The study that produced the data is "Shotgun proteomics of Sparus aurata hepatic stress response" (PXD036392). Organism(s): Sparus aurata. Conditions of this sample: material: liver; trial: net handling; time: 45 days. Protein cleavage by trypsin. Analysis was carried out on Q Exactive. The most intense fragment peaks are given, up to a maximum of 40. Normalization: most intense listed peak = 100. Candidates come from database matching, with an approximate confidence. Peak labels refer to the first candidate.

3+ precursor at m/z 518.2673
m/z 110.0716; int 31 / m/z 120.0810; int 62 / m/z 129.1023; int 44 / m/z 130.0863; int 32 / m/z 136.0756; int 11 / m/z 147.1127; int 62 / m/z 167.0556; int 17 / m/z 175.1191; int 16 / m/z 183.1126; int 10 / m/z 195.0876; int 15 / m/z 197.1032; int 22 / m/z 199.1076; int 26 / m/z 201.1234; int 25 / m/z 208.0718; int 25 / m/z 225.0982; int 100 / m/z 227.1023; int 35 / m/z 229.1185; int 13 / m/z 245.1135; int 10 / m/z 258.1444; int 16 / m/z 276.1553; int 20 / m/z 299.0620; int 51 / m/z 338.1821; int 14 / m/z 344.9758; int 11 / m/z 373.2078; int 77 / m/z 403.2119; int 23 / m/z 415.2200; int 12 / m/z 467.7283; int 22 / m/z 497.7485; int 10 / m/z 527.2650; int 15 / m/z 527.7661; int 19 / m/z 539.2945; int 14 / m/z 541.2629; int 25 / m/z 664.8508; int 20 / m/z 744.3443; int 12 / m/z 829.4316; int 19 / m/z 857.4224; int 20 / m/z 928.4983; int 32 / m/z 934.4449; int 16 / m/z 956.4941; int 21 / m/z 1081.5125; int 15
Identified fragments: 147.1127 [y1]; 276.1553 [y2]; 373.2078 [y3]; 664.8508 [y12^2+]; 225.0982 [b2]; 338.1821 [b3]; 934.4449 [b9]; 467.7283 [b9^2+]; 1081.5125 [b10]; 541.2629 [b10^2+]; 129.1023 [y1-H2O]; 130.0863 [y1-NH3]; 258.1444 [y2-H2O]; 197.1032 [a2]; 199.1076 [int PE-CO]; 227.1023 [int PE]; 110.0716 [H immonium]; 120.0810 [F immonium]
Rank 1: SHLGRPDGNFVPEK
Chance of being right: 99%
Mods: none | Elemental formula: C68H105N21O21 | Share of listed intensity explained: 61% | Cleavages seen: 7 of 13 | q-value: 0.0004 | Protein match: Phosphoglycerate kinase (PGK2, A0A671UGW5) | Location: 62-75 | Measured neutral mass: 1551.780 Da | Specificity: one end was not made by the enzyme | Residues the ladder does not order: S1-H2, G4-N9